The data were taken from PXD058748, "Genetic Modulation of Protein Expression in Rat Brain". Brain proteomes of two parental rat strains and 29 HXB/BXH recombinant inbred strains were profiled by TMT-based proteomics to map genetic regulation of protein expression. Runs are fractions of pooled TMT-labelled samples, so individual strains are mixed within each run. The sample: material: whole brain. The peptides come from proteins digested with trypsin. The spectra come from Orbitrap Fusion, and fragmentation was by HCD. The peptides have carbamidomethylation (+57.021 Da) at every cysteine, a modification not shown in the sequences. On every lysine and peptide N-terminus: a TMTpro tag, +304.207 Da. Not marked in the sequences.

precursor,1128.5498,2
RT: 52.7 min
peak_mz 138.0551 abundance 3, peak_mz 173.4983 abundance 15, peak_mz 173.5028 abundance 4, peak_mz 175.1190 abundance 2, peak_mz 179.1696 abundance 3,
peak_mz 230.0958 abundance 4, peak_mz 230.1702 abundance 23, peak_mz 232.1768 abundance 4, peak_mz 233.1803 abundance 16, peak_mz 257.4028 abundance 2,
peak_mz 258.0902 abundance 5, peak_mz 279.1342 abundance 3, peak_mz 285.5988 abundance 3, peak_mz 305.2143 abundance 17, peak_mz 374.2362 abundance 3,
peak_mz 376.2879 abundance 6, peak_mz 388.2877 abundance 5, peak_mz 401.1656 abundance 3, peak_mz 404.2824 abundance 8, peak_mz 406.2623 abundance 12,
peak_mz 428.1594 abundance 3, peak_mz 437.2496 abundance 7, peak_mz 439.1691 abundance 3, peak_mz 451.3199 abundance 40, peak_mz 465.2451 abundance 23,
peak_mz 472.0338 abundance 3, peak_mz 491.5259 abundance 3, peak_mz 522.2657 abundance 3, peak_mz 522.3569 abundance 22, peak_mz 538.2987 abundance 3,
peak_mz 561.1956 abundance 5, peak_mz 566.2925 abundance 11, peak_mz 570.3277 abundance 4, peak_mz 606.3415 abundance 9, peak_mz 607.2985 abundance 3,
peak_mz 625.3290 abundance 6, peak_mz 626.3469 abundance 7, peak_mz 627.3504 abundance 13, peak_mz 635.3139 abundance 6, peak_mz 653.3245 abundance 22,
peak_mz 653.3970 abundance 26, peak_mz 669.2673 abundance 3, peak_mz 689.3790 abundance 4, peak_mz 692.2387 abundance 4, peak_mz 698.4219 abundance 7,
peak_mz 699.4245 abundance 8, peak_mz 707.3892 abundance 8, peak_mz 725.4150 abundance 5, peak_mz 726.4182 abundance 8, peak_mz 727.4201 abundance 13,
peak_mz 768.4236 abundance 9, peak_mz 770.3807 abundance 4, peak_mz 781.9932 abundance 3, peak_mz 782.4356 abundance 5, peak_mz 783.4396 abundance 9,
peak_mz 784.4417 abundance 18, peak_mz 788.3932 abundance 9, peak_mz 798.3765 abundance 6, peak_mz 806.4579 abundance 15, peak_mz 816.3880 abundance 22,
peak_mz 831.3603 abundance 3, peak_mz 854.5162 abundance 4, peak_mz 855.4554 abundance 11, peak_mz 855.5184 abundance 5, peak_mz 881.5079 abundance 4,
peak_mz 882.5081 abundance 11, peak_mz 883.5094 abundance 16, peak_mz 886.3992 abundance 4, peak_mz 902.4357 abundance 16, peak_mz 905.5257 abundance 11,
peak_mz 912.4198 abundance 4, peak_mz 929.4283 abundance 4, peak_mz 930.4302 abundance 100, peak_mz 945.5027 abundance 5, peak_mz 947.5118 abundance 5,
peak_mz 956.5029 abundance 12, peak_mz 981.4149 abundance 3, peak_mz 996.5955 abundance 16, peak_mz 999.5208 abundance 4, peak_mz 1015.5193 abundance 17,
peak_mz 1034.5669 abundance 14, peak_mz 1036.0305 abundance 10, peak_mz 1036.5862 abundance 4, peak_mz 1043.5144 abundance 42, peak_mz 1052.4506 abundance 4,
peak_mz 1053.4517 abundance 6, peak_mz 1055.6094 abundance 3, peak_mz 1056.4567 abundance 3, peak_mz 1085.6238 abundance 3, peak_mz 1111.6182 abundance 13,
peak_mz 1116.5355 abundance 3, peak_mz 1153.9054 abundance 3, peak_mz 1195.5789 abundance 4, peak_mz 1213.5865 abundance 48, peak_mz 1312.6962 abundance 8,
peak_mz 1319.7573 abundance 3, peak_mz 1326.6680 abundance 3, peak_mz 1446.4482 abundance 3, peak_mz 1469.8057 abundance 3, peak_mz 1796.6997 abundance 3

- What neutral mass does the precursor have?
  2255.085 Da [(m/z − 1.00728) × 2].

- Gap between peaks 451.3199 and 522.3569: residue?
  Gap: 71.0370 | Match: alanine (A) | Residue mass: 71.0371

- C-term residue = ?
  K, that is, lysine.

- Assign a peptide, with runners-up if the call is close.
  CTSYNIPCTSDMAK
Posterior probability: 0.99
Alternatives: none in contention

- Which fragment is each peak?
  {"int(PC-CO)": 230.0958, "int(PC)": 258.0902, "intact tag": 305.2143, "a1": 437.2496, "y1": 451.3199, "b1": 465.2451, "y2": 522.3569, "a2": 538.2987, "int(PCTSD)": 561.1956, "b2": 566.2925, "y8++": 607.2985, "a3": 625.3290, "b3-H2O": 635.3139, "b3": 653.3245, "y3": 653.3970, "int(PCTSDM)": 692.2387, "y4": 768.4236, "a4": 788.3932, "b4-H2O": 798.3765, "b4": 816.3880, "y5": 855.4554, "a5": 902.4357, "b5-H2O": 912.4198, "b5": 930.4302, "y6": 956.5029, "a6": 1015.5193, "b6": 1043.5144, "y7": 1116.5355, "y8-H2O": 1195.5789, "y8": 1213.5865, "y9": 1326.6680}

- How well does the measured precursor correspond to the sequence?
  The m/z calculates to 1128.5514, so the error is -1.4 ppm.

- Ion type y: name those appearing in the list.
  y1, y2, y3, y4, y5, y6, y7, y8 and y9.

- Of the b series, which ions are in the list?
  b1, b2, b3, b4, b5 and b6.

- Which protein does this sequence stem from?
  SEC24 homolog C, COPII coat complex component (Sec24c, A0A0G2K626), residues 400 to 413.